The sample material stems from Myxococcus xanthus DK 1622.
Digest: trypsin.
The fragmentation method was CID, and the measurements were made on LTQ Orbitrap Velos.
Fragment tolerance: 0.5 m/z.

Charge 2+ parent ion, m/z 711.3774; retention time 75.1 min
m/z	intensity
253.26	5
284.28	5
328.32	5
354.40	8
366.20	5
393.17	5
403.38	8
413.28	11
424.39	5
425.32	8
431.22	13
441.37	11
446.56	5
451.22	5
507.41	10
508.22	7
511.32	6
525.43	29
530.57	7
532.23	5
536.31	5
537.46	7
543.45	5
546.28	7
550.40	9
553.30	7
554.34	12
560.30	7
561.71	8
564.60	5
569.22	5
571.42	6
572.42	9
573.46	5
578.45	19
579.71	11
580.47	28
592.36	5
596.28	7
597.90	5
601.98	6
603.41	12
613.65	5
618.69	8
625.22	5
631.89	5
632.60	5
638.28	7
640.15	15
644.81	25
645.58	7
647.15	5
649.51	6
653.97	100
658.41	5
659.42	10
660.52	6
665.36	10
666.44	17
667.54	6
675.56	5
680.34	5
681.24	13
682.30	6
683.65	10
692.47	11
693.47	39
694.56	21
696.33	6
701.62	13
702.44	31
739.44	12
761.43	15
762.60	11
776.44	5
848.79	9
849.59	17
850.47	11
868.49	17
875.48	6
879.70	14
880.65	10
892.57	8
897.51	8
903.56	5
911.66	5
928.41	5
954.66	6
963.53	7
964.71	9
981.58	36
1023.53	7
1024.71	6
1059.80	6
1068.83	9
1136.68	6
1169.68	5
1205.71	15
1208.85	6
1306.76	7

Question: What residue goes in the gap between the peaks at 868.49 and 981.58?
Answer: Spacing 113.09 -> leucine or isoleucine (L/I), residue mass 113.08.

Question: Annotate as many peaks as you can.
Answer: y2 = 253.26; y5 = 525.43; y7 = 739.44; y8 = 868.49; y9 = 981.58; b3 = 328.32; b4 = 441.37; b5 = 554.34; b8 = 897.51; b9 = 954.66; b11 = 1169.68; y4-NH3 = 451.22; y9-H2O = 963.53; b4-NH3 = 424.39; b5-H2O = 536.31; b5-NH3 = 537.46; b6-H2O = 665.36; b6-NH3 = 666.44; a4 = 413.28; prec-H2O^2 = 702.44; b6-NH3 iso1 = 667.54

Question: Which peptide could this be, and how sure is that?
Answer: VNNILETIGNTPH
Est. probability: 99%